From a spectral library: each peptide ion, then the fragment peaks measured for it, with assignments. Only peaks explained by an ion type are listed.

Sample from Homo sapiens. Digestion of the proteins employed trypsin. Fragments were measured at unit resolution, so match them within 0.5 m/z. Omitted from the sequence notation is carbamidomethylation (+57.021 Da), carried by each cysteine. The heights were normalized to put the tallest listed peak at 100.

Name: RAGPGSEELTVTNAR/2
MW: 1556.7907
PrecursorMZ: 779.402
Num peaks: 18
343.29 6 y3-NH3
526.29 9 b6
655.38 31 b7
770.18 100 prec-H2O++
903.53 18 y8
980.53 15 b10-H2O
998.53 13 b10
999.42 8 b10 isotope
1080.56 7 b11-NH3
1097.60 27 b11
1198.74 13 b12
1199.83 10 b12 isotope
1313.64 10 y13-NH3
1314.68 7 y13-NH3 isotope
1330.62 9 y13
1331.69 9 y13 isotope
1366.73 7 b14-NH3
1401.76 15 y14
Conf.: 99%